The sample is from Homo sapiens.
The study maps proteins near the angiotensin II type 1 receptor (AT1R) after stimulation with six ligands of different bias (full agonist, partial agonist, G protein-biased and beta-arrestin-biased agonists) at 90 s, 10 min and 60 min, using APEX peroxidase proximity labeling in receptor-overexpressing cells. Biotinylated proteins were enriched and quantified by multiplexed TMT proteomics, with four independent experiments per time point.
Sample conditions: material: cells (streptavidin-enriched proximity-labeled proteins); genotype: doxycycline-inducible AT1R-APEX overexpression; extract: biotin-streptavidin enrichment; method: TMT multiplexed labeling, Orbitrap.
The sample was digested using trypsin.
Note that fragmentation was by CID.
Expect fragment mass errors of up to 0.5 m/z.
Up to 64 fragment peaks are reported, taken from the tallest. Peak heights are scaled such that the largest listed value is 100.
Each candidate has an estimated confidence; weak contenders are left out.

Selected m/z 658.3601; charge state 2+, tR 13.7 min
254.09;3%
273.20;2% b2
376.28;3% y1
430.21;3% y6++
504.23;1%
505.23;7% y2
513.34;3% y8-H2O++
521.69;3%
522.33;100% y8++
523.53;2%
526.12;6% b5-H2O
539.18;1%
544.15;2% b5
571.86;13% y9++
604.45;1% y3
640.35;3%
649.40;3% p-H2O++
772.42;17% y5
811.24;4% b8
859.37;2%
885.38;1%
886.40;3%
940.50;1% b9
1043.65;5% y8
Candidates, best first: {"[Acetyl]-MVPSSPAVEK[TMT6plex]": "99%"}
Modified residues: acetylation on the N-terminus and a TMT 6/10/11-plex tag on K10
Monoisotopic mass: 1314.7056 Da
Precursor mass error: +0.0 ppm
From protein: Reduced folate transporter (SLC19A1, P41440)
Location: 1-10
Organism: Homo sapiens
Precursor neutral mass: 1314.706 Da
Order not fixed by the main ion series: P3-S4, P6-A7